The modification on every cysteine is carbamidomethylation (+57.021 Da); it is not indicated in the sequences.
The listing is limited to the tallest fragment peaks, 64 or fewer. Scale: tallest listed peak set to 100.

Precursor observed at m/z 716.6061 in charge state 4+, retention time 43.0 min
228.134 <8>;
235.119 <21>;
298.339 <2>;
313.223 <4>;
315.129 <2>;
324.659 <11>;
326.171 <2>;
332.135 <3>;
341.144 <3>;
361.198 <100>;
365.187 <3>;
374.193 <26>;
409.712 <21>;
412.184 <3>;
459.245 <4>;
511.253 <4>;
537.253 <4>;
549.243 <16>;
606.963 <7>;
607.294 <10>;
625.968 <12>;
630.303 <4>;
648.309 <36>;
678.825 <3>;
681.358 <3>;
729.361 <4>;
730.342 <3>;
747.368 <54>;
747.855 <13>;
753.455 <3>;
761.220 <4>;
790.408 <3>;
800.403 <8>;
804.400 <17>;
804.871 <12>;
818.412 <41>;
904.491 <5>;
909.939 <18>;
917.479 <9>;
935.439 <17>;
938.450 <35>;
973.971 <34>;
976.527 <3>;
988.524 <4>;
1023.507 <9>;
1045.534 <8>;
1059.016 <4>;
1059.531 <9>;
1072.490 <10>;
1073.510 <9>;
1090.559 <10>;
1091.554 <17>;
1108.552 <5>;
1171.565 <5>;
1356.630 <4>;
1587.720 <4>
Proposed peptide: HPDQAVVAVAGPIDHGQVHMTNLDWR
Match confidence: 0.99
Modified residues: none; Formula: C125H191N39O37S; Monoisotopic mass: 2862.3984 Da; Intensity explained: 86%; Cleavages seen: 15 of 25; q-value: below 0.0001; Protein: Glucokinase (glk, B8GXA8); Residues: 63-88; Organism: Caulobacter vibrioides; Observed mass: 2862.395 Da; Residues the ladder does not order: H1-P2, D3-A5, P12-I13, D14-H15, G16-Q17, T21-D24, W25-R26
Marked peaks:
228.134 <8> "QV internal";
235.119 <21> "b2";
298.339 <2> "?";
313.223 <4> "?";
315.129 <2> "DQA internal";
324.659 <11> "b6++";
326.171 <2> "PID internal";
332.135 <3> "b3-H2O";
341.144 <3> "PDQ internal";
361.198 <100> "y2";
365.187 <3> "b7-H2O++";
374.193 <26> "b7++";
409.712 <21> "b8++";
412.184 <3> "PDQA internal";
459.245 <4> "b9++";
511.253 <4> "PDQAV internal";
537.253 <4> "?";
549.243 <16> "b5";
606.963 <7> "y15+++";
607.294 <10> "y15+++ 13C";
625.968 <12> "y16+++";
630.303 <4> "b6-H2O";
648.309 <36> "b6";
678.825 <3> "y11++";
681.358 <3> "?";
729.361 <4> "b7-H2O";
730.342 <3> "b7-NH3";
747.368 <54> "b7";
747.855 <13> "?";
753.455 <3> "?";
761.220 <4> "?";
790.408 <3> "?";
800.403 <8> "b8-H2O";
804.400 <17> "y6";
804.871 <12> "y13++";
818.412 <41> "b8";
904.491 <5> "?";
909.939 <18> "y15++";
917.479 <9> "b9";
935.439 <17> "y7";
938.450 <35> "y16++";
973.971 <34> "y17++";
976.527 <3> "?";
988.524 <4> "b10";
1023.507 <9> "y18++";
1045.534 <8> "b11";
1059.016 <4> "y19++";
1059.531 <9> "?";
1072.490 <10> "y8";
1073.510 <9> "?";
1090.559 <10> "?";
1091.554 <17> "?";
1108.552 <5> "y20++";
1171.565 <5> "y9";
1356.630 <4> "?";
1587.720 <4> "?"

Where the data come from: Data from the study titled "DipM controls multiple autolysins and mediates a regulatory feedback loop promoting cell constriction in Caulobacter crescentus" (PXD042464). The analysed material came from Caulobacter vibrioides. Experimental condition: strain: NA1000 derivative; material: cells; extract: anti-FLAG co-immunoprecipitation after formaldehyde crosslinking. Cleaved with trypsin. Instrument: Q Exactive Plus, HCD.